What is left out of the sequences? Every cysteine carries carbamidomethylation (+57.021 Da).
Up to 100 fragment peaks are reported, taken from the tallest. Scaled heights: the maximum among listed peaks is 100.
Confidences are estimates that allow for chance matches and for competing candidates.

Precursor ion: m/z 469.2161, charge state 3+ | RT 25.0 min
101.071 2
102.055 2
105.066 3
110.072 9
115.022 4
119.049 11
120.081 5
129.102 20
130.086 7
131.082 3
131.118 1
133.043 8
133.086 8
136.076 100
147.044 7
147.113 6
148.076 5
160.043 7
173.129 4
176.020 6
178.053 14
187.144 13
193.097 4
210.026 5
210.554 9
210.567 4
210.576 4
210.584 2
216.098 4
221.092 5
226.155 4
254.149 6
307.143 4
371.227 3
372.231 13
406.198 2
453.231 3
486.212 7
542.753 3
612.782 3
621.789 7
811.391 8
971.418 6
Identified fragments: y1 +K = 147.113, y2 +C = 307.143, y6 = 811.391, y6^2 = 406.198, y7 +C = 971.418, y7^2 = 486.212, y8^2 +L = 542.753, y10^2 +GT = 621.789, b2 +YG = 221.092, y1-18 = 129.102, y1-17 = 130.086, y10-18^2 = 612.782, a2 = 193.097, imm. F = 120.081, imm. C(cam) = 133.043, imm. Y = 136.076
Hits:
1. YGTLCSFRNCK (near certain)
Modified residues: only the fixed ones
Molecular formula: C59H92N18O18S2
Theoretical neutral mass: 1404.6278 Da
Precursor mass error: -1.0 ppm
Share of listed intensity explained: 55%
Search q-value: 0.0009
Order taken from the database: S6-N9

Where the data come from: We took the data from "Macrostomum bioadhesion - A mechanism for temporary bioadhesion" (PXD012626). Sample origin: Macrostomum lignano. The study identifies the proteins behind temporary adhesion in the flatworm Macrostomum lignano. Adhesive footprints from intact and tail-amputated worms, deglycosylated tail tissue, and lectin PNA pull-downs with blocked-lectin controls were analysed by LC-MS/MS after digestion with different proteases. Proteolysis: trypsin. The instrument was Q Exactive, and the fragmentation method was HCD.